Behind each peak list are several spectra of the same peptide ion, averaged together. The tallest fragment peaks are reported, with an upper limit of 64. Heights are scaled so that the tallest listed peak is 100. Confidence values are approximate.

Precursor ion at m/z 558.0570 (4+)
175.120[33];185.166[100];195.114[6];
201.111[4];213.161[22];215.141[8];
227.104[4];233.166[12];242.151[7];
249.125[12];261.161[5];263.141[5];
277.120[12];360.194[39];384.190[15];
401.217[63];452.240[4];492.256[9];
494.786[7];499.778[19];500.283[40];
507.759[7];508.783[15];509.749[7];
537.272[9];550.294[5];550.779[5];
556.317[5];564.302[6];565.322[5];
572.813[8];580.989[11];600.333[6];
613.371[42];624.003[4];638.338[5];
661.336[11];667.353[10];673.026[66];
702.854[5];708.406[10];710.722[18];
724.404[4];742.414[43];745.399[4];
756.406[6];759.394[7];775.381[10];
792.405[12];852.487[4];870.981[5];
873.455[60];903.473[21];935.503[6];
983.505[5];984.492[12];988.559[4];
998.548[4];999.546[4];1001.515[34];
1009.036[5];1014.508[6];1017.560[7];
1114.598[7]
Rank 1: VIFEIRDNKLQMELVPER (prob. 99%)
Molecular formula: C99H165N27O29S
Bonds covered: 11 of 17
Protein match: DNA-directed RNA polymerase subunit beta (rpoB, P0A8V2)
Position in protein: 228-245
Taxon: Escherichia coli
Fragment ions: 185.166 -> a2, 673.026 -> y16+++, 401.217 -> y3, 742.414 -> y6, 613.371 -> y5, 500.283 -> y4, 1001.515 -> y8, 175.120 -> y1, 213.161 -> b2, 710.722 -> y17+++, 384.190 -> y3-NH3, 277.120 -> internal FE, 233.166 -> internal IF-CO, 984.492 -> y8-NH3, 249.125 -> internal FE-CO, 580.989 -> y14+++, 492.256 -> y8-H2O++, 1114.598 -> y9, 242.151 -> internal LQ, 935.503 -> y15++, 983.505 -> y8-H2O, 261.161 -> internal IF, 870.981 -> y14++, 1009.036 -> y16++, 227.104 -> internal PE, 724.404 -> y6-H2O, 201.111 -> y3++, 624.003 -> y15+++

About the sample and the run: Species: Escherichia coli. The fragmentation method was HCD.